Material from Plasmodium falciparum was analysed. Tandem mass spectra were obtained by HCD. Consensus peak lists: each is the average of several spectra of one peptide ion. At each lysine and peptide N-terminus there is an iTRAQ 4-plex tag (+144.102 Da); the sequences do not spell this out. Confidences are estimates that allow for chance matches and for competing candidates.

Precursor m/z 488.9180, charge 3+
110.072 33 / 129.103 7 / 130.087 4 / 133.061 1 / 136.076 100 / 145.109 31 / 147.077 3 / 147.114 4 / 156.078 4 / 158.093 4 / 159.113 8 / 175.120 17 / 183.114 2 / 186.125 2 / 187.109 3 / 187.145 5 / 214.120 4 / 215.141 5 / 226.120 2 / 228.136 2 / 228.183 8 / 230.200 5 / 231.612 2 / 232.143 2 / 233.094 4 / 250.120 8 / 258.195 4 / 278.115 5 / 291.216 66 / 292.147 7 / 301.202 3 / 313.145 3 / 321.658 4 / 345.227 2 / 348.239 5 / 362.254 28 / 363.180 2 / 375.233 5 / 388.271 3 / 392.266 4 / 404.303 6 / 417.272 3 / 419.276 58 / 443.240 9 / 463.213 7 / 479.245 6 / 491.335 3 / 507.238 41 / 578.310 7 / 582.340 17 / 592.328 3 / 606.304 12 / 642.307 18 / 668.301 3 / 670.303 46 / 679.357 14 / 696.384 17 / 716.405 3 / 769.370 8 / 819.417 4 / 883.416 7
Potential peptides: {"M(+15.99)TNYVNYGAK": 0.99}
Mods: oxidation on M1 | Monoisotopic mass: 1463.7322 Da | Matched intensity: 72% | Residues the ladder does not order: T2-N3
Explained peaks:
- 136.076: immonium Y
- 145.109: intact tag
- 186.125: internal VN-CO
- 214.120: internal VN
- 250.120: internal NY-CO
- 278.115: internal NY
- 291.216: y_1
- 292.147: b_1
- 345.227: y_2-NH3
- 362.254: y_2
- 419.276: y_3
- 443.240: b_3-CH4SO
- 479.245: a_3
- 507.238: b_3
- 582.340: y_4
- 606.304: b_4-CH4SO
- 642.307: a_4
- 670.303: b_4
- 679.357: y_5-NH3
- 696.384: y_5
- 769.370: b_5
- 819.417: b_6-CH4SO
- 883.416: b_6